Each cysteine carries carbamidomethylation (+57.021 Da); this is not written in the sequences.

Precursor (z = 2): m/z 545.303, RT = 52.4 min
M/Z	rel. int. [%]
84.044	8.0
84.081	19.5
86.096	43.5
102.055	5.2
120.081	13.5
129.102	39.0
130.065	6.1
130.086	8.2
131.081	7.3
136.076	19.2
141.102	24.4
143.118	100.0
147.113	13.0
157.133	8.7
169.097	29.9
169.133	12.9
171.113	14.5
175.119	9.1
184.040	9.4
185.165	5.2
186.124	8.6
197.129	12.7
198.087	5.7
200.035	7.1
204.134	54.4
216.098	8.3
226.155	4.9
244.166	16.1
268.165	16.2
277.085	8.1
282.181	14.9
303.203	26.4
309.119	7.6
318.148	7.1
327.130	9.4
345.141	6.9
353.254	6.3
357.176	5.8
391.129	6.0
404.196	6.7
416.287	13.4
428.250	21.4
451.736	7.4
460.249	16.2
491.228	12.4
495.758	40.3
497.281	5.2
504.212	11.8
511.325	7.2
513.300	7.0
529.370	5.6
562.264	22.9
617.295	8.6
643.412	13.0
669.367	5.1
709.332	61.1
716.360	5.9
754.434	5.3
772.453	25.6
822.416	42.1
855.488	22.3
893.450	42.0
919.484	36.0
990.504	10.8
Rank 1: GIM(+15.99)ENLLVGK
Confidence: 99%
Modified residues: oxidation on M3
Molecular formula: C47H84N12O15S
Calculated monoisotopic mass: 1088.5900 Da
Cleavages seen: 8 of 9
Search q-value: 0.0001
Source protein: Lipoxygenase (KIW84_071989, A0A9D4VJQ2)
Taxon: Pisum sativum
Fragment ions: 84.044 -> E-H2O immonium | 84.081 -> K-NH3 immonium | 86.096 -> L/I immonium | 102.055 -> E immonium | 129.102 -> y1-H2O | 130.086 -> y1-NH3 | 143.118 -> a2 | 147.113 -> y1 | 171.113 -> b2 | 186.124 -> y2-H2O | 204.134 -> y2 | 303.203 -> y3 | 318.148 -> b3 | 357.176 -> int ENL | 391.129 -> int M(+15.99)EN | 416.287 -> y4 | 428.250 -> y8-CH4SO^2+ | 451.736 -> y8-NH3^2+ | 460.249 -> y8^2+ | 504.212 -> int IM(+15.99)EN | 513.300 -> precursor-CH4SO^2+ | 529.370 -> y5 | 643.412 -> y6 | 772.453 -> y7 | 855.488 -> y8-CH4SO | 919.484 -> y8
Probable co-eluting peptide: VPAIFASCPK (2+, m/z 545.29): 197.129 -> b2 | 244.166 -> y2 | 268.165 -> b3 | 404.196 -> y3 | 491.228 -> y4 | 562.264 -> y5 | 709.332 -> y6 | 822.416 -> y7 | 893.450 -> y8 | 990.504 -> y9

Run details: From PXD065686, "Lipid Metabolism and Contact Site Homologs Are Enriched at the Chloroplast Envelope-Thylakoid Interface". Source organism: Lathyrus oleraceus. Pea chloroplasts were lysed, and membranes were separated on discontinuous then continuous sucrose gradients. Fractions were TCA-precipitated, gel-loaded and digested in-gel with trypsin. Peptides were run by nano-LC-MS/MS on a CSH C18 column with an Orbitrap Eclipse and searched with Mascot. Conditions of this sample: material: chloroplast membrane fraction; extract: sucrose gradient membrane fraction, in-gel tryptic digest. Digestion was done with trypsin. The measurements were made on Orbitrap Eclipse.